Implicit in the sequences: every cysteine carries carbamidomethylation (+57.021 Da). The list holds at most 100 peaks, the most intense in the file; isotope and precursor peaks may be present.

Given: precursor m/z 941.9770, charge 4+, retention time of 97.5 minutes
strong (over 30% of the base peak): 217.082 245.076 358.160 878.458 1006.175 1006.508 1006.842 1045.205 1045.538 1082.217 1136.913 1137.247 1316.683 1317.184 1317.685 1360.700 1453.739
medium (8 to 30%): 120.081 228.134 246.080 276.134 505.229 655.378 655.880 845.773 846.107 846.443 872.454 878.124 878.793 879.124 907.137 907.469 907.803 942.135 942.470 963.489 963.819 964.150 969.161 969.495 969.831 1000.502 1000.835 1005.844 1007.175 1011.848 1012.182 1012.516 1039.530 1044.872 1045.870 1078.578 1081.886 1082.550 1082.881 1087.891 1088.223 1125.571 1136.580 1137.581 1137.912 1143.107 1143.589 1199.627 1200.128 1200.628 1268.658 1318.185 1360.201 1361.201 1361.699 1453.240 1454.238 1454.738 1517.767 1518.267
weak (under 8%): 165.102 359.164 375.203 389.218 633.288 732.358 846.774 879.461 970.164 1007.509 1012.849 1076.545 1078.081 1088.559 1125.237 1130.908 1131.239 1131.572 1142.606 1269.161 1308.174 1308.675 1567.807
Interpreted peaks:
mz,ion
655.38,y10^2
1078.08,y19^2
1142.61,y20^2
1199.63,y21^2
845.77,y22^3
1316.68,y23^2
878.12,y23^3
1360.20,y24^2
907.14,y24^3
1453.24,y25^2
969.16,y25^3
1011.85,y26^3
1044.87,y27^3
1136.58,y29^3
245.08,b2
358.16,b3
505.23,b4
633.29,b5
732.36,b6
1308.17,y23-NH3^2
217.08,a2
228.13,QV internal
276.13,FQ internal
375.20,FQV internal
389.22,IFQ internal
120.08,Imm-F
246.08,b2 13C
359.16,b3 13C
655.88,y10^2 13C
846.11,y22^3 13C
846.44,y22^3 13C2
846.77,y22^3 13C3
878.46,y23^3 13C
878.79,y23^3 13C2
879.12,y23^3 13C3
907.47,y24^3 13C
907.80,y24^3 13C2
969.50,y25^3 13C
969.83,y25^3 13C2
970.16,y25^3 13C3
1012.18,y26^3 13C
1012.52,y26^3 13C2
1012.85,y26^3 13C3
1045.21,y27^3 13C
1045.54,y27^3 13C2
1045.87,y27^3 13C3
1078.58,y19^2 13C
1136.91,y29^3 13C
1137.25,y29^3 13C2
1137.58,y29^3 13C3
1143.11,y20^2 13C
1200.13,y21^2 13C
1200.63,y21^2 13C2
1308.68,y23-NH3^2 13C
1317.18,y23^2 13C
1317.69,y23^2 13C2
1318.19,y23^2 13C3
1360.70,y24^2 13C
1361.20,y24^2 13C2
1361.70,y24^2 13C3
1453.74,y25^2 13C
1454.24,y25^2 13C2
1454.74,y25^2 13C3
Ranked matches: {"DEIFQVQWSPHNETILASSGTDRRLHVWDLSK": "99%"}
Chemical formula: C167H254N48O52 | Theoretical neutral mass: 3763.8707 Da | Precursor mass error: +2.2 ppm | Share of listed intensity explained: 70% | Cleavages seen: 13 of 31 | Protein match: Probable histone-binding protein Caf1 (LOC113509042, A0A7E5X604) | Position in protein: 320-351 | Species: Trichoplusia ni

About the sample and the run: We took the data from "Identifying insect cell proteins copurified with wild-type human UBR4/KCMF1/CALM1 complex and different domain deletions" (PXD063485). organism=Trichoplusia ni. Sample conditions: strain: High Five cells; material: purified recombinant human UBR4/KCMF1/CALM1 complex with copurified insect proteins; extract: HisTrap affinity and size-exclusion purification. The digest was prepared with trypsin. Instrument: Orbitrap Exploris 480; fragmentation: HCD.